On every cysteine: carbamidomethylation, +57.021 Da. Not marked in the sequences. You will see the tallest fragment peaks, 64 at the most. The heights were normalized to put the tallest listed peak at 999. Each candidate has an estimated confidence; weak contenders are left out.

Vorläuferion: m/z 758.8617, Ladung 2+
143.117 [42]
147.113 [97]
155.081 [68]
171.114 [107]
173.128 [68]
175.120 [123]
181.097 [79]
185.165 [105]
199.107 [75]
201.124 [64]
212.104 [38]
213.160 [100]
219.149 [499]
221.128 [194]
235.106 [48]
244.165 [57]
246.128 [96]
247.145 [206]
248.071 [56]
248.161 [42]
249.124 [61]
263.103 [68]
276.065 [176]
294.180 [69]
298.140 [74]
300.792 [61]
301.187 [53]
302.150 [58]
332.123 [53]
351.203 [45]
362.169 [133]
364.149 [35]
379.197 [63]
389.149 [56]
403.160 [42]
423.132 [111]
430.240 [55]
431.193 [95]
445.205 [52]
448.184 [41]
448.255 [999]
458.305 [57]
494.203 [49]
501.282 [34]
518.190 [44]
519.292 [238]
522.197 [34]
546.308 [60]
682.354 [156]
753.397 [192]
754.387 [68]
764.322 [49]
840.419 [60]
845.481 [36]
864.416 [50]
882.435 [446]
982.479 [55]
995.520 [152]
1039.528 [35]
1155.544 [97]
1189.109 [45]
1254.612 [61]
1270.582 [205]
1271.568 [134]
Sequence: VFDCIEAYAPGFK, confident
Modifications: only the fixed ones
Chemical formula: C71H101N15O20S
Share of listed intensity explained: 64%
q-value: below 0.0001
Precursor neutral mass: 1515.709 Da
Stretches of unproven order: V1-F2
Interpreted peaks:
- y_1, 147.11
- y_2, 294.18
- y_3, 351.20
- y_4, 448.26
- y_5, 519.29
- y_6, 682.35
- y_7, 753.40
- y_8, 882.44
- y_9, 995.52
- y_10, 1155.54
- y_11, 1270.58
- b_2, 247.15
- b_3, 362.17
- b_4, 522.20
- b_6, 764.32
- y_8-H2O, 864.42
- a_2, 219.15
- a_4, 494.20
- int PG, 155.08
- int AY, 235.11
- int DC-CO, 248.07
- int FD, 263.10
- int DC, 276.07
- int PGF, 302.15
- int EAY, 364.15
- int DCI, 389.15
- int FDC, 423.13
- int DCIE, 518.19

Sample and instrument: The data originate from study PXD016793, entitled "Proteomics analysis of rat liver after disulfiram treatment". The material is from Rattus norvegicus. The enzyme used for digestion was trypsin. Instrument: Q Exactive; fragmentation: HCD.